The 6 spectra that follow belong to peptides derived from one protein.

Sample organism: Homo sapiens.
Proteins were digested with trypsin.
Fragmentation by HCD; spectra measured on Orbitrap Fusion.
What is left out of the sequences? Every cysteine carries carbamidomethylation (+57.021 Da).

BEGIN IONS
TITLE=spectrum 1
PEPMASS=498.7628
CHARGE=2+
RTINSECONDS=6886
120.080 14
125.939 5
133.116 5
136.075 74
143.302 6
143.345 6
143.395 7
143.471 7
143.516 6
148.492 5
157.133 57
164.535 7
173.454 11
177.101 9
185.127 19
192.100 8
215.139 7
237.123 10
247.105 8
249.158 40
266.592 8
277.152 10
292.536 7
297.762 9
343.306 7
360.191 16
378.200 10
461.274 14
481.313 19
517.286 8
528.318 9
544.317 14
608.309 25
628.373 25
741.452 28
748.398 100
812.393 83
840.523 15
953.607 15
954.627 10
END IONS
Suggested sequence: ALGFM(+15.99)YIR(+10.01)
Posterior probability: 0.99
Fragment annotation: {"120.08": "imm. F", "136.08": "imm. Y", "157.13": "a2", "185.13": "b2", "378.20": "y5++", "461.27": "y3", "608.31": "y4", "748.40": "y6-CH4SO", "812.39": "b7"}

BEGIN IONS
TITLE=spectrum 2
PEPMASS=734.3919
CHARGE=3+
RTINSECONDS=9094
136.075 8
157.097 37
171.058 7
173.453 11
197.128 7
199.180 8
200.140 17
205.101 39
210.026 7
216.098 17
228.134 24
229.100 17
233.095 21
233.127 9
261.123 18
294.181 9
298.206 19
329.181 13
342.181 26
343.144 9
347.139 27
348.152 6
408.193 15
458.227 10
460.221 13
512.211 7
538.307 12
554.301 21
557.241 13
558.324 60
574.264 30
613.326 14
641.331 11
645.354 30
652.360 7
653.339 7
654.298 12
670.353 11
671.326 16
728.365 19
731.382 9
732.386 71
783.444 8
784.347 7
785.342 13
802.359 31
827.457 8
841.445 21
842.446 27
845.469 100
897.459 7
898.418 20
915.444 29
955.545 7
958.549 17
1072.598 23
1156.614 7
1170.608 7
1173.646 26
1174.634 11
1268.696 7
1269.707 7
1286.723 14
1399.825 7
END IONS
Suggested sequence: TMNLNPMILTNILSSPYFK(+4.03)
Posterior probability: 0.99
Fragment annotation: {"136.08": "imm. Y", "200.14": "internal-NL-CO", "205.10": "a2", "216.10": "internal-TN", "228.13": "internal-NL", "229.10": "internal-PM", "233.10": "b2", "233.13": "internal-PY-CO", "261.12": "internal-PY", "298.21": "y2", "329.18": "internal-LTN", "343.14": "internal-NPM", "347.14": "b3", "348.15": "internal-SPY", "408.19": "internal-PYF", "460.22": "b4", "557.24": "b5-NH3", "558.32": "y4", "574.26": "b5", "645.35": "y5", "654.30": "b6-NH3", "732.39": "y6", "784.35": "b7-H2O", "802.36": "b7", "827.46": "y7-H2O", "845.47": "y7", "898.42": "b8-NH3", "915.44": "b8", "958.55": "y8", "1072.60": "y9", "1156.61": "y10-NH3", "1173.65": "y10", "1269.71": "y11-NH3", "1286.72": "y11", "1399.83": "y12"}

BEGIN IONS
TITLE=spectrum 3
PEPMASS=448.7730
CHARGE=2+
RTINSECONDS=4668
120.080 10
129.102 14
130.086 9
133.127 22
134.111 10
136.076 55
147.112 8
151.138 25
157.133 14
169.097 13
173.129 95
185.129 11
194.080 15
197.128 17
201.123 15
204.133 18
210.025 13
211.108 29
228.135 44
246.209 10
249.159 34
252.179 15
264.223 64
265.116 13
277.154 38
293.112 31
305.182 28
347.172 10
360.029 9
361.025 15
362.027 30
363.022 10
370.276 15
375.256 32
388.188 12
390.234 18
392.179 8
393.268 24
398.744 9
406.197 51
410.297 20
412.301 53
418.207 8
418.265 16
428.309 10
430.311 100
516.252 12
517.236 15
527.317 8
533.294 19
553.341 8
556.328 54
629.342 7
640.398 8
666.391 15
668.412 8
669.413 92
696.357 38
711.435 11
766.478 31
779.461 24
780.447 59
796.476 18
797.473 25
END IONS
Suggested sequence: VQLYELK(+4.03)
Posterior probability: 0.99
Fragment annotation: {"133.13": "y1-H2O", "134.11": "y1-NH3", "136.08": "imm. Y", "151.14": "y1", "211.11": "b2-NH3", "228.14": "b2", "264.22": "y2", "375.26": "y3-H2O", "388.19": "internal-LYE-H2O", "390.23": "y6-H2O++", "393.27": "y3", "406.20": "internal-LYE", "556.33": "y4", "669.41": "y5", "779.46": "y6-H2O", "780.45": "y6-NH3", "797.47": "y6"}

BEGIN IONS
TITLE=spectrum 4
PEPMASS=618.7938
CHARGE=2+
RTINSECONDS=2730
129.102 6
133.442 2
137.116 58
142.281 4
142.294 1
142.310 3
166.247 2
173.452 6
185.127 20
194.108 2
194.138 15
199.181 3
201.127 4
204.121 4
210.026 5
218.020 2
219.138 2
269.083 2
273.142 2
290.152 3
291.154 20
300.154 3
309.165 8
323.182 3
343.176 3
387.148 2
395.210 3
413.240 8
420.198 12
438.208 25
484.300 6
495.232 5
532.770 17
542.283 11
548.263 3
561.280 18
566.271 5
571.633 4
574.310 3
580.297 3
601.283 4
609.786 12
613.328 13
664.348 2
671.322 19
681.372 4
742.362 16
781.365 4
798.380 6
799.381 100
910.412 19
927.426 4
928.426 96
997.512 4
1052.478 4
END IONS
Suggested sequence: DGK(+8.01)EGAEEIDR(+10.01)
Posterior probability: 0.99
Fragment annotation: {"185.13": "y1", "194.14": "internal-GK(+8.01)", "291.15": "b3-H2O", "300.15": "y2", "309.17": "b3", "323.18": "internal-GK(+8.01)E", "413.24": "y3", "420.20": "b4-H2O", "438.21": "b4", "495.23": "b5", "532.77": "y9++", "542.28": "y4", "548.26": "b6-H2O", "561.28": "y10++", "566.27": "b6", "609.79": "p-H2O++", "671.32": "y5", "742.36": "y6", "781.37": "y7-H2O", "799.38": "y7", "910.41": "y8-H2O", "928.43": "y8", "1052.48": "b10"}

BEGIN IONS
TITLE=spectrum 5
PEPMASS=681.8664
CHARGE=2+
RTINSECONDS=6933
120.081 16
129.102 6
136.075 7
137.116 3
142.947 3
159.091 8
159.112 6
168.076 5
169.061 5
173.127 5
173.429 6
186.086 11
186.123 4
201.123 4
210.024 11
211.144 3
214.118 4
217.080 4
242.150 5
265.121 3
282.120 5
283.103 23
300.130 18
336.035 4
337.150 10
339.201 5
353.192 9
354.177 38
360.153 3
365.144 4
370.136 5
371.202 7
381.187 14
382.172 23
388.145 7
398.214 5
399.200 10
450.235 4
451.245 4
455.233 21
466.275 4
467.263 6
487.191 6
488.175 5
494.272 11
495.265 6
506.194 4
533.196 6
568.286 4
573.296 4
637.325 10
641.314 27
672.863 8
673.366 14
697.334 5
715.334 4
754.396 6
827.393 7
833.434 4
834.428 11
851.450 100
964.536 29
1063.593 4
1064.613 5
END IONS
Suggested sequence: QGNVLPLWGNEK(+8.01)
Posterior probability: 0.99
Fragment annotation: {"137.12": "y1-H2O", "159.09": "imm. W", "168.08": "b2-H2O", "169.06": "b2-NH3", "186.09": "b2", "186.12": "internal-NV-CO", "211.14": "internal-LP", "214.12": "internal-NV", "282.12": "b3-H2O", "283.10": "b3-NH3", "300.13": "b3", "371.20": "a4", "381.19": "b4-H2O", "382.17": "b4-NH3", "398.21": "y3", "399.20": "b4", "455.23": "y4", "487.19": "internal-WGNE", "494.27": "b5-H2O", "568.29": "internal-PLWGN", "641.31": "y5", "672.86": "p-H2O++", "697.33": "internal-PLWGNE", "754.40": "y6", "833.43": "y7-H2O", "834.43": "y7-NH3", "851.45": "y7", "964.54": "y8", "1063.59": "y9"}

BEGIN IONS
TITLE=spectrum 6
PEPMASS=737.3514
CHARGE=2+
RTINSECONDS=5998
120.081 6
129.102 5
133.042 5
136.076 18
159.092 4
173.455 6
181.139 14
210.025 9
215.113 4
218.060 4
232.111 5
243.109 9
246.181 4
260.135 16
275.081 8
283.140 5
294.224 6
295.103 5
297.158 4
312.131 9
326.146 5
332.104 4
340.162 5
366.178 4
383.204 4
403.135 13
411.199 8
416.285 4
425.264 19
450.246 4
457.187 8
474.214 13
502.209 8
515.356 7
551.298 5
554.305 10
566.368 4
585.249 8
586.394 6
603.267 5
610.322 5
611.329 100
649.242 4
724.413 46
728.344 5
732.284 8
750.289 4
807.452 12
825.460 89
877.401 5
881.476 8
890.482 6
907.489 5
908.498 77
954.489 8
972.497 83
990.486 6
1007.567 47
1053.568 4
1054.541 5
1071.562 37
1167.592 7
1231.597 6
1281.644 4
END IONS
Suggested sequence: AGGGCVM(+15.99)TIGEMLR(+6.02)
Posterior probability: 0.99
Fragment annotation: {"133.04": "imm. C(cam)", "181.14": "y1", "215.11": "a4", "218.06": "internal-GC", "243.11": "b4", "275.08": "internal-GGC", "294.22": "y2", "332.10": "internal-GGGC", "403.14": "b5", "425.26": "y3", "474.21": "a6", "502.21": "b6", "554.31": "y4", "585.25": "b7-CH4SO", "611.33": "y5", "649.24": "b7", "724.41": "y6", "728.34": "p-H2O++", "732.28": "b8-H2O", "750.29": "b8", "807.45": "y7-H2O", "825.46": "y7", "908.50": "y8-CH4SO", "954.49": "y8-H2O", "972.50": "y8", "1007.57": "y9-CH4SO", "1054.54": "y9-NH3", "1071.56": "y9", "1167.59": "y10-CH4SO", "1231.60": "y10", "1281.64": "y12-CH4SO"}

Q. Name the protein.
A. Pre-mRNA-splicing factor 38B (PRPF38B, Q5VTL8).

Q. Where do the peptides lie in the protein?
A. QGNVLPLWGNEK (43-54), TMNLNPMILTNILSSPYFK (55-73), VQLYELK (74-80), ALGFMYIR (159-166), AGGGCVMTIGEMLR (192-205), DGKEGAEEIDR (243-253).

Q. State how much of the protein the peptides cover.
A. Of the 546 residues in the protein, the peptides cover 71, or 13%.